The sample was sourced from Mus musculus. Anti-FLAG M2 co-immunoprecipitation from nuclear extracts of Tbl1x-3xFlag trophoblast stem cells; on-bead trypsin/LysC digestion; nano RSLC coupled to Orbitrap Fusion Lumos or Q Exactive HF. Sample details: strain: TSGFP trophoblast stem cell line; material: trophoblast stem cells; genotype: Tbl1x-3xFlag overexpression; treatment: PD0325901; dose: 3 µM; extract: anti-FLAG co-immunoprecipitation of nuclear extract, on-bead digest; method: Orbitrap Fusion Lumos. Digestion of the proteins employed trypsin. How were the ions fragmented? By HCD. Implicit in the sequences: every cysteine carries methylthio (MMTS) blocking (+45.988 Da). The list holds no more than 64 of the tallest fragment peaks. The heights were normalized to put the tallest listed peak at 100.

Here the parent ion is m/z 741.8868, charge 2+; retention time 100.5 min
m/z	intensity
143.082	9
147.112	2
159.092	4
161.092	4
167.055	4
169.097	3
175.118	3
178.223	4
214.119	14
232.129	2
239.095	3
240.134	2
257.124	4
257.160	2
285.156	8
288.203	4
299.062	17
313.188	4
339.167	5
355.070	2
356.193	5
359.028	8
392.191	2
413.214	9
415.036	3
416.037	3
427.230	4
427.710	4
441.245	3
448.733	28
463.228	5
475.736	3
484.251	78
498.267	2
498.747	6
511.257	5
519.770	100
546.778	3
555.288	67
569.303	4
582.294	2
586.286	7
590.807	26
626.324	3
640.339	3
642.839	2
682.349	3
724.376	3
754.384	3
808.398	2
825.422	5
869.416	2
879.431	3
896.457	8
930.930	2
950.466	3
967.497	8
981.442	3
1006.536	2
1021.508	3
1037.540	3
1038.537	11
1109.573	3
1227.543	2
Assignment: LAQQQANAAAAAAAAAA (probable, 90%)
Intensity explained: 18%
Organism: Mus musculus
Termini: one end was not made by the enzyme
Order taken from the database: L1-Q3
Fragment assignments:
161.092  y2
232.129  y3
313.188  b3
441.245  b4
569.303  b5
640.339  b6
754.384  b7
825.422  b8
896.457  b9
967.497  b10
1038.537  b11
1109.573  b12
143.082  y2-H2O
214.119  y3-H2O
285.156  y4-H2O
808.398  b8-NH3
879.431  b9-NH3
950.466  b10-NH3
1021.508  b11-NH3